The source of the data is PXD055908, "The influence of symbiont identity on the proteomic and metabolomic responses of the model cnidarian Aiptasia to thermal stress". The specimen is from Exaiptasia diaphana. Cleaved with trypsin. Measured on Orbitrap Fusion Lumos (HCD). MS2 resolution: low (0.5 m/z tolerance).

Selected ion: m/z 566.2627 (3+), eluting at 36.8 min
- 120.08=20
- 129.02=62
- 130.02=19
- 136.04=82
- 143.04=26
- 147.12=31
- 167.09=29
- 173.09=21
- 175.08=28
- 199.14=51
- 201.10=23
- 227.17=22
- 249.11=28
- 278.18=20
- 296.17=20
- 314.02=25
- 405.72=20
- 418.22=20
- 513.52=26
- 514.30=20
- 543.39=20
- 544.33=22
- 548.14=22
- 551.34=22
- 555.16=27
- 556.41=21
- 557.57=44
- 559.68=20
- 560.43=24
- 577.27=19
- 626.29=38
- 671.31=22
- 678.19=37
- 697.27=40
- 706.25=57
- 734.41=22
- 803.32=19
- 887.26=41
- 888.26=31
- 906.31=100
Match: HEAFE[Carbamidomethyl]TDLAAHQDR
Assignment confidence: long shot
Alternative assignments: H[Carbamidomethyl]EAFETDLAAHQDR - long shot; HE[Carbamidomethyl]AFETDLAAHQDR - long shot
Localization is not certain.
What each peak is (best match):
- 120.08=20 (imm F)
- 129.02=62 (unknown)
- 130.02=19 (unknown)
- 136.04=82 (unknown)
- 143.04=26 (unknown)
- 147.12=31 (unknown)
- 167.09=29 (unknown)
- 173.09=21 (unknown)
- 175.08=28 (y1)
- 199.14=51 (unknown)
- 201.10=23 (unknown)
- 227.17=22 (unknown)
- 249.11=28 (b2-H2O)
- 278.18=20 (y4^2)
- 296.17=20 (unknown)
- 314.02=25 (unknown)
- 405.72=20 (y7^2)
- 418.22=20 (y3)
- 513.52=26 (y9^2)
- 514.30=20 (unknown)
- 543.39=20 (unknown)
- 544.33=22 (unknown)
- 548.14=22 (unknown)
- 551.34=22 (unknown)
- 555.16=27 (y4)
- 556.41=21 (unknown)
- 557.57=44 (unknown)
- 559.68=20 (unknown)
- 560.43=24 (prec-H2O^3)
- 577.27=19 (unknown)
- 626.29=38 (y5)
- 671.31=22 (b5 or y11-H2O^2)
- 678.19=37 (unknown)
- 697.27=40 (y6)
- 706.25=57 (unknown)
- 734.41=22 (unknown)
- 803.32=19 (unknown)
- 887.26=41 (b7)
- 888.26=31 (unknown)
- 906.31=100 (unknown)